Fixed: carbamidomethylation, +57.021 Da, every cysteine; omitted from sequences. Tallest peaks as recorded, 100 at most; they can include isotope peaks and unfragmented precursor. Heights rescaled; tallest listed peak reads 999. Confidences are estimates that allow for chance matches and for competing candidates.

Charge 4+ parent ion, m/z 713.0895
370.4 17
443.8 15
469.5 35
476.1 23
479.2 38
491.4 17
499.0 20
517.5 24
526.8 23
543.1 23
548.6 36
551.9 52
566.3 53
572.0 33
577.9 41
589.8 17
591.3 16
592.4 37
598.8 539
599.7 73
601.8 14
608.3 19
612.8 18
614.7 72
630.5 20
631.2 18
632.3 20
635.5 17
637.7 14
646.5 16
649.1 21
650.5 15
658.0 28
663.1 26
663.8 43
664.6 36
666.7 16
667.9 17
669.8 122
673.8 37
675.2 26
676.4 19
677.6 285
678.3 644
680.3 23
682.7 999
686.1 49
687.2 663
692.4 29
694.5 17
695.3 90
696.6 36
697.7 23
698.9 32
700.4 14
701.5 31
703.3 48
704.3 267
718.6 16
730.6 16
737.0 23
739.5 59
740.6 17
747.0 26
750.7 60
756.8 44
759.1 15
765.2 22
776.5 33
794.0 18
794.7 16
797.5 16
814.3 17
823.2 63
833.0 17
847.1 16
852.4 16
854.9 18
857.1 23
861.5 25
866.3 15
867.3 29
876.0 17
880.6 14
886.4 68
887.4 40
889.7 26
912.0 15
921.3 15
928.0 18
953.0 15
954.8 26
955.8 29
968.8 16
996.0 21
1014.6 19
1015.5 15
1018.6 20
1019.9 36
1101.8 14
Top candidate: unassigned

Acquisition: Species sampled: Mus musculus. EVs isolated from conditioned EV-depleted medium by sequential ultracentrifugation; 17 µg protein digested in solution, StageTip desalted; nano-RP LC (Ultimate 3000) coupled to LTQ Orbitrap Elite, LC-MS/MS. Conditions of this sample: strain: 4T1; material: extracellular vesicles; treatment: vehicle (cremophor); time: 72 h; medium: EV-depleted medium with 5% FBS. Acquisition instrument: LTQ Orbitrap Elite. Fragment masses are of low resolution, good to about 0.5 m/z.